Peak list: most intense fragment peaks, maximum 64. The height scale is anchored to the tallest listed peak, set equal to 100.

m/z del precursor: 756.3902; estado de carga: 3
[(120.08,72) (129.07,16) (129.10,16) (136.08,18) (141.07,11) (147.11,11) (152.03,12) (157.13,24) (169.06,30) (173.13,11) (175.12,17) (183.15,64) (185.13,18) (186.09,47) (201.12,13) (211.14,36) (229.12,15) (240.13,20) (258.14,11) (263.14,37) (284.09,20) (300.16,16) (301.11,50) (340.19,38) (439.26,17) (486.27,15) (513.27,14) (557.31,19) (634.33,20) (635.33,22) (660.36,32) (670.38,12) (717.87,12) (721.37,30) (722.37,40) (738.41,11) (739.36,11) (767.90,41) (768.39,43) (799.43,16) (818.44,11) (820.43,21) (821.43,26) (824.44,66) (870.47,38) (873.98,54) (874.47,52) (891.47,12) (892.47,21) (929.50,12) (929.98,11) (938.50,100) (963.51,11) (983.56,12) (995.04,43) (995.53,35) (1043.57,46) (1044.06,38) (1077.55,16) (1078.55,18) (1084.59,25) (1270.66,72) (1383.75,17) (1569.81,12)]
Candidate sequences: {"GQDAGGVLDAIGETIAEIAHTTK": "high"}
Intensity explained: 25%; Cleavages seen: 14 of 22; Neutral mass: 2266.149 Da; Order not shown by the fragments: G1-Q2, A4-G6, V7-L8, D9-A10, G12-E13, H20-T22
Fragment assignments:
[(120.08,72)(?) (129.07,16)(?) (129.10,16)(y1-H2O) (136.08,18)(?) (141.07,11)(?) (147.11,11)(y1) (152.03,12)(?) (157.13,24)(?) (169.06,30)(b2-NH3) (173.13,11)(?) (175.12,17)(?) (183.15,64)(?) (185.13,18)(?) (186.09,47)(b2) (201.12,13)(?) (211.14,36)(?) (229.12,15)(?) (240.13,20)(?) (258.14,11)(?) (263.14,37)(?) (284.09,20)(b3-NH3) (300.16,16)(LDA internal) (301.11,50)(b3) (340.19,38)(?) (439.26,17)(?) (486.27,15)(y4) (513.27,14)(?) (557.31,19)(y5) (634.33,20)(?) (635.33,22)(?) (660.36,32)(?) (670.38,12)(y6) (717.87,12)(?) (721.37,30)(?) (722.37,40)(?) (738.41,11)(?) (739.36,11)(?) (767.90,41)(?) (768.39,43)(?) (799.43,16)(y7) (818.44,11)(?) (820.43,21)(?) (821.43,26)(?) (824.44,66)(?) (870.47,38)(y8) (873.98,54)(?) (874.47,52)(?) (891.47,12)(y17^2+) (892.47,21)(?) (929.50,12)(?) (929.98,11)(?) (938.50,100)(?) (963.51,11)(?) (983.56,12)(y9) (995.04,43)(?) (995.53,35)(?) (1043.57,46)(?) (1044.06,38)(?) (1077.55,16)(?) (1078.55,18)(?) (1084.59,25)(y10) (1270.66,72)(y12) (1383.75,17)(y13) (1569.81,12)(y15)]

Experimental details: Proteolysis: trypsin. Spectra were acquired by HCD fragmentation; the instrument was Q Exactive HF.